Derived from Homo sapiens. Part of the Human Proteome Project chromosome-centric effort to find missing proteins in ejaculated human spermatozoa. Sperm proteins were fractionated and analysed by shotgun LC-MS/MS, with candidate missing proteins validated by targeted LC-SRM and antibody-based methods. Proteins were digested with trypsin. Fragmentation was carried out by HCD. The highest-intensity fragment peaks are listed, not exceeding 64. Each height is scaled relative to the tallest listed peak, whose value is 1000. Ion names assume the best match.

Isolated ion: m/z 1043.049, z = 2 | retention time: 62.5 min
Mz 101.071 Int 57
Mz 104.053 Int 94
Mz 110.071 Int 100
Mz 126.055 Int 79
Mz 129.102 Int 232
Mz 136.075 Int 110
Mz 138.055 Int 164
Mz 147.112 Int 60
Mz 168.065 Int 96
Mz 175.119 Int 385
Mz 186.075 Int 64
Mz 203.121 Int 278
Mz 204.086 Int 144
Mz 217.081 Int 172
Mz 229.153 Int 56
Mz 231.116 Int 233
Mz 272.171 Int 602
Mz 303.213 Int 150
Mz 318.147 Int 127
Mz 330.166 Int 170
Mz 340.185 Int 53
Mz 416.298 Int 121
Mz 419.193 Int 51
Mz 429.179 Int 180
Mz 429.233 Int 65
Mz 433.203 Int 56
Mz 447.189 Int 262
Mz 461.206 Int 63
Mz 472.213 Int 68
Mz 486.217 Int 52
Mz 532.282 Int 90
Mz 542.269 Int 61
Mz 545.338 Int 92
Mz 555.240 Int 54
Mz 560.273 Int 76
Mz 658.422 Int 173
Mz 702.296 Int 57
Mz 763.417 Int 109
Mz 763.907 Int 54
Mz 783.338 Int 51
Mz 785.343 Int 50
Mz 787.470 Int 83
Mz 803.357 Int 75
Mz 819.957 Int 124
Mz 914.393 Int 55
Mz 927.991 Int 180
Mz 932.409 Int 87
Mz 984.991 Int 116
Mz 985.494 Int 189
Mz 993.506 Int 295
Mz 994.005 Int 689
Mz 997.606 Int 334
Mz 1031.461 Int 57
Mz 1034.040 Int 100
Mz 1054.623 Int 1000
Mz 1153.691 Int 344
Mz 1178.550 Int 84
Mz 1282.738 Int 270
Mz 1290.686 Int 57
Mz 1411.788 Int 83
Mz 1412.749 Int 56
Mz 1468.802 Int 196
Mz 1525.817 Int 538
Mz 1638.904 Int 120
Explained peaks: immonium M at 104.053, y1 at 175.119, a2 at 203.121, int. SE at 217.081, b2 at 231.116, y2 at 303.213, b3 at 318.147, int. SEL at 330.166, int. PLE at 340.185, y3 at 416.298, a4 at 419.193, b4-H2O at 429.179, int. VSEL at 429.233, b4 at 447.189, a5 at 532.282, b5-H2O at 542.269, y4 at 545.338, b5 at 560.273, y5 at 658.422, y14(2+) at 763.417, b8-H2O at 785.343, y6 at 787.470, b8 at 803.357, y15(2+) at 819.957, b9-H2O at 914.393, y17(2+) at 927.991, b9 at 932.409, y8 at 997.606, b10 at 1031.461, p-H2O(2+) at 1034.040, y9 at 1054.623, y10 at 1153.691, y11 at 1282.738, y12 at 1411.788, y13 at 1468.802, y14 at 1525.817, y15 at 1638.904
Candidate peptides:
#1 MVSELGGEEVGPLELEIKR | 99%
Modified residues: none
Cleavages seen: 16 of 18
Protein's organism: Homo sapiens